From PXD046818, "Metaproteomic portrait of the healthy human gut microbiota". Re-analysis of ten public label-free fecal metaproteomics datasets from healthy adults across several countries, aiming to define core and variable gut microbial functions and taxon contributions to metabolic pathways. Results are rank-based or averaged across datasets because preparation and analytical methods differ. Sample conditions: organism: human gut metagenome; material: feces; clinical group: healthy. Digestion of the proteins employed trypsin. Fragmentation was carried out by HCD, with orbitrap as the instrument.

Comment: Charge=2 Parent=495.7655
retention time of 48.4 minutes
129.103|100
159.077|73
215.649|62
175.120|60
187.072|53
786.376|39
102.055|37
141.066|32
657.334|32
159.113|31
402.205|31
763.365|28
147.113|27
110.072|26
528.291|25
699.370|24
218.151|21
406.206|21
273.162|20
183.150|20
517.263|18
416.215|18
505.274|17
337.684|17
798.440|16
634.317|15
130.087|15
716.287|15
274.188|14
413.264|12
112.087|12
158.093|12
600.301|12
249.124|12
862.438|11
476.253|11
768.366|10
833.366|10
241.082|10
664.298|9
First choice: KVVM[+15.9949]TGPS[+27.9949]K
Probability correct: 0.35
Neutral mass: 989.516 Da
Assigned peaks: 129.103 (y1-H2O), 130.087 (y1-NH3), 147.113 (y1), 416.215 (y4), 517.263 (y5), 600.301 (y6-CH4SO), 664.298 (y6), 699.370 (y7-CH4SO), 763.365 (y7), 798.440 (y8-CH4SO), 862.438 (y8)